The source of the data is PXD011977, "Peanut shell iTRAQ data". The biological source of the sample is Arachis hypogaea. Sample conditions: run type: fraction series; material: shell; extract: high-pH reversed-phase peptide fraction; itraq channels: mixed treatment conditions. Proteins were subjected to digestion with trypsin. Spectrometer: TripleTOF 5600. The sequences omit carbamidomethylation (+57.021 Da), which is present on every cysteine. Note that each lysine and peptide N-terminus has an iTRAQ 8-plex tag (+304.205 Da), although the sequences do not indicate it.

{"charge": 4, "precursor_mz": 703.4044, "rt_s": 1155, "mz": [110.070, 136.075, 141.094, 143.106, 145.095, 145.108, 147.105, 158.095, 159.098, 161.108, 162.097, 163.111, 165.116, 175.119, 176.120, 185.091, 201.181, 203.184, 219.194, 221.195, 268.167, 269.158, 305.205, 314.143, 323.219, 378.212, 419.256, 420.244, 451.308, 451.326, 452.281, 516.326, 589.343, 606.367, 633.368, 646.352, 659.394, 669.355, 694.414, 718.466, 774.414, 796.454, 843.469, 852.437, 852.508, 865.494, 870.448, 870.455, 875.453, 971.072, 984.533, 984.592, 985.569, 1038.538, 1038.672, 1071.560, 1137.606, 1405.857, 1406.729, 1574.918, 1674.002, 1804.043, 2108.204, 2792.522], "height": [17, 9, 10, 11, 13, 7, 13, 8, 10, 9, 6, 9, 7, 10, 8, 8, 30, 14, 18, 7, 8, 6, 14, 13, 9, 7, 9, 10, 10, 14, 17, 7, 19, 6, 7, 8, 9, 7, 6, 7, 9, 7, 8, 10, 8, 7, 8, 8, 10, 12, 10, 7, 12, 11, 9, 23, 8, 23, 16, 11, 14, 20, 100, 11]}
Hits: {"FHGHSPAVVTGKPIDLGGSLGR": "very high"}
Formula: C112[13C]14H204N36[15N]2O34
Mass error: +2.6 ppm
Intensity explained: 25%
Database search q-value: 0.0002
Protein match: Glutamate dehydrogenase (Ahy_B01g053515, A0A445ARZ8)
Protein positions: 160-181
What each peak is:
* 110.070 = imm(H)
* 158.095 = y_1-NH3
* 175.119 = y_1
* 268.167 = internal-PAV
* 452.281 = b_1
* 589.343 = b_2
* 646.352 = b_3
* 659.394 = y_7
* 669.355 = b_10²⁺
* 774.414 = y_8
* 852.437 = b_5-H2O
* 870.455 = b_5
* 971.072 = y_17²⁺
* 984.533 = y_10
* 1038.538 = b_7
* 1137.606 = b_8
* 1574.918 = y_13
* 1674.002 = y_14